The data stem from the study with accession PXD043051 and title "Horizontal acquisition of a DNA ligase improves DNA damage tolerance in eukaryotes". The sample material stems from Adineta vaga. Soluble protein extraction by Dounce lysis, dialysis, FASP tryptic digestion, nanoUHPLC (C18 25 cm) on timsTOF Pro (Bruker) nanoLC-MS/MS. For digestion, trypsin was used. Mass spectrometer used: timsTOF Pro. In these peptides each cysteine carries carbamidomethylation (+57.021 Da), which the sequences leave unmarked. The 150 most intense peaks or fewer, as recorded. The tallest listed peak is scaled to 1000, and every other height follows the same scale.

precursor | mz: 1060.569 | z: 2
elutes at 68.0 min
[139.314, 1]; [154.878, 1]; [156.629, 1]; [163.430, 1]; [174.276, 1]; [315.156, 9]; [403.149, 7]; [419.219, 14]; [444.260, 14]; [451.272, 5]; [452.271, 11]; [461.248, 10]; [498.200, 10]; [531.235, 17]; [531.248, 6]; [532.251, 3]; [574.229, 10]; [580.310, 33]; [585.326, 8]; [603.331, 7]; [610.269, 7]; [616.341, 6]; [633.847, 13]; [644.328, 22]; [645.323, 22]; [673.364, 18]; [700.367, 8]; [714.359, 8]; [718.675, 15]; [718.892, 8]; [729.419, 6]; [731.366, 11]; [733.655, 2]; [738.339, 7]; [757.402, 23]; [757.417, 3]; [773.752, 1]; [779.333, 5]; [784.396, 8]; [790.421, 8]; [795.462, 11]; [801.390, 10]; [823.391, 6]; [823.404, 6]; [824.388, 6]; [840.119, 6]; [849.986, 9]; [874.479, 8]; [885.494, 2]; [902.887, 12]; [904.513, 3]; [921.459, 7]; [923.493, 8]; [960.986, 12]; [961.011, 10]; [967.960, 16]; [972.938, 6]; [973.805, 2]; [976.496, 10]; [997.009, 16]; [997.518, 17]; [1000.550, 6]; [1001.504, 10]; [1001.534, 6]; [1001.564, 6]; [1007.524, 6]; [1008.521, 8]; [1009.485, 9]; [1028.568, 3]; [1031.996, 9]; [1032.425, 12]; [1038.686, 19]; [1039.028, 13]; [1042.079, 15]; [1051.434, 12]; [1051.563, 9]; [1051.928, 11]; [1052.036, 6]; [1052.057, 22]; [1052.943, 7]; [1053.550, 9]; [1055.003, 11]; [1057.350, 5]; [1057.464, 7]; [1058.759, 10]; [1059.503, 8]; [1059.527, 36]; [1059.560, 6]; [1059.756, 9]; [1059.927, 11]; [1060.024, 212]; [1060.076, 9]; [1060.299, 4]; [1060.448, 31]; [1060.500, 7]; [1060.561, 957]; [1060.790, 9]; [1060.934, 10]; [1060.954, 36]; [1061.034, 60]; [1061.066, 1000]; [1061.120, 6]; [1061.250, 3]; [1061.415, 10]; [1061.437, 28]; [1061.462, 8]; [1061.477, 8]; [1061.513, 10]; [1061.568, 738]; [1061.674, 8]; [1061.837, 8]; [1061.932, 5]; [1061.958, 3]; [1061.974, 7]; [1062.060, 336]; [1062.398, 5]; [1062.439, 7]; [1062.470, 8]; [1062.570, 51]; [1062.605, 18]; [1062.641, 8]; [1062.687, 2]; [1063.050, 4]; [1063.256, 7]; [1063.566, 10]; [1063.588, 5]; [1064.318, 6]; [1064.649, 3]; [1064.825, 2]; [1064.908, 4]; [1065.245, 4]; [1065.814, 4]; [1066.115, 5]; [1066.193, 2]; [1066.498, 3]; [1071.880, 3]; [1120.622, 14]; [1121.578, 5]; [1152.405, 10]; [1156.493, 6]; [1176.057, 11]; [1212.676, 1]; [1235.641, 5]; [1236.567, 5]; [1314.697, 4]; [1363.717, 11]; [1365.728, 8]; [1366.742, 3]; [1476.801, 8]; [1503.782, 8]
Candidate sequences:
#1 KASEDILKDIALNEELYR | 0.99
PTMs: none
Matched intensity: 5%
Bond coverage: 10 of 17
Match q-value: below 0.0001
Neutral mass: 2119.123 Da
Residues the ladder does not order: K1-A2, S3-D5, A11-L12, N13-E14, L16-R18
Peak assignments:
ASED internal: 403.15
y(3): 451.27
b(5): 531.24
y(4): 580.31
b(6): 644.33
y(11)-H2O^2: 673.36
a(7): 729.42
b(7): 757.40
y(13)^2: 795.46
y(6): 823.39
y(6) iso1: 824.39
b(8): 885.49
y(16)^2: 961.01
b(9): 1000.55
y(8): 1007.52
parent-H2O^2: 1051.56
parent-NH3^2: 1052.06
y(9): 1120.62
y(10): 1235.64
y(11): 1363.72
y(12): 1476.80